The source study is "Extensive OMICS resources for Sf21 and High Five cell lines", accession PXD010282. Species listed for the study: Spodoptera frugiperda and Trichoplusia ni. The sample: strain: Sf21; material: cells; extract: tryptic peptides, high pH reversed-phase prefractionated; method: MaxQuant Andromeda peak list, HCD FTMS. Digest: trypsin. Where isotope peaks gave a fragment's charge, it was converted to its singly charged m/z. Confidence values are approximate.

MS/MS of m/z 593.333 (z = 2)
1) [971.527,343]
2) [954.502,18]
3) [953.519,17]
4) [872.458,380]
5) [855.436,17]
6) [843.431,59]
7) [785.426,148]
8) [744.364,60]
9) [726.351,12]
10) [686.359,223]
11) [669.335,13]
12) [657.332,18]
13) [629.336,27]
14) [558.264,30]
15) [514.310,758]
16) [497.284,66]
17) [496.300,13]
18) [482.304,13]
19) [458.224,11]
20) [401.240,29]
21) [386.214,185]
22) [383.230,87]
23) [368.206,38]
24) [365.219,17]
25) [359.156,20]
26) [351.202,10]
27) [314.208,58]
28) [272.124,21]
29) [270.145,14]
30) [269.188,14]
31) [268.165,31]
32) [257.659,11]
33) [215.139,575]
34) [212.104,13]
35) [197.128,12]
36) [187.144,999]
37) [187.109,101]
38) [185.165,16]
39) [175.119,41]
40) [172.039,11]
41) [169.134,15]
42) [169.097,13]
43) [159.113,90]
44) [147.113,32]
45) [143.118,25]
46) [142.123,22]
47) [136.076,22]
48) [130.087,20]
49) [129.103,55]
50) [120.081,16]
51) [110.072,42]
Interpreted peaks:
- y1 +K, 147.113
- y4 +PNR, 514.310
- y5 +D, 629.336
- y6 +G, 686.359
- y7 +V, 785.426
- y8 +S, 872.458
- y9 +V, 971.527
- b2 +TI, 215.139
- b3 +V, 314.208
- b4 +S, 401.240
- y1-H2O, 129.103
- y1-NH3, 130.087
- y4-H2O, 496.300
- y4-NH3, 497.284
- y6-NH3, 669.335
- y8-NH3, 855.436
- y9-H2O, 953.519
- y9-NH3, 954.502
- b2-H2O, 197.128
- b4-H2O, 383.230
- a2, 187.144
- VS-CO internal, 159.113
- VS-H2O internal, 169.097
- VS internal, 187.109
- PN internal, 212.104
- VGD internal, 272.124
- SVGD internal, 359.156
- PNR internal, 368.206
Top hit: TIVSVGDPNRK
P(correct): 99%
Molecular formula: C50H88N16O17 | Intensity explained: 86% | Precursor neutral mass: 1184.651 Da | Residues the ladder does not order: T1-I2, P8-R10